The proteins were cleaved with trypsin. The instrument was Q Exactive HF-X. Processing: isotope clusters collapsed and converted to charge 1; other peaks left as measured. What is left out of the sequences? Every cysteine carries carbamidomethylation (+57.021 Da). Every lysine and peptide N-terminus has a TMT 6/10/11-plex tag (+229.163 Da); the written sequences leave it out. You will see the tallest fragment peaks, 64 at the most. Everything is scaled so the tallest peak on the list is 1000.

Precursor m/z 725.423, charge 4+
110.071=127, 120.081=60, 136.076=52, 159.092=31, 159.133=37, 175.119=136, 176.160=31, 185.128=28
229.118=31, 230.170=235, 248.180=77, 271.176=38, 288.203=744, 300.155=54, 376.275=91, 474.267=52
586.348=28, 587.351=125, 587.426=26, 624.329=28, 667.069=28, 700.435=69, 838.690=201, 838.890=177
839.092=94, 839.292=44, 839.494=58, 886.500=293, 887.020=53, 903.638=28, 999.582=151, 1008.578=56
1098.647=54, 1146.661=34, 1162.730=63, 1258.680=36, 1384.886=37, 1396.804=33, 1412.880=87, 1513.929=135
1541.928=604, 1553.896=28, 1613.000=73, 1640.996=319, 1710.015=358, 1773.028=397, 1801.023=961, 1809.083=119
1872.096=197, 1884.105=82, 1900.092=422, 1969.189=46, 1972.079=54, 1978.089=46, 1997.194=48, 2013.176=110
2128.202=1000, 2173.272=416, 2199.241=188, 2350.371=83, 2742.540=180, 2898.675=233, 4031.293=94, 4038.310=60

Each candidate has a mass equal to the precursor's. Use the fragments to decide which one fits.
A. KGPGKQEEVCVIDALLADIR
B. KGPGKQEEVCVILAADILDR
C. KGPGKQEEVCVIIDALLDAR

Answer: A (KGPGKQEEVCVIDALLADIR). Matched b and y fragment ions: 18 for A, 12 for B and 14 for C.

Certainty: 0.99
Fragment ions: 175.119 = y1; 288.203 = y2; 474.267 = y4; 587.351 = y5; 700.435 = y6; 886.500 = y8; 999.582 = y9; 1098.647 = y10; 1258.680 = y11; 587.426 = b1; 1412.880 = b7; 1541.928 = b8; 1640.996 = b9; 1801.023 = b10; 1900.092 = b11; 2013.176 = b12; 2128.202 = b13; 2199.241 = b14; 271.176 = y2-NH3; 1384.886 = a7; 1513.929 = a8; 1613.000 = a9; 1773.028 = a10; 1872.096 = a11; 2898.675 = precursor; 185.128 = internal-AL; 229.118 = internal-EV; 300.155 = internal-IDA; 230.170 = intact tag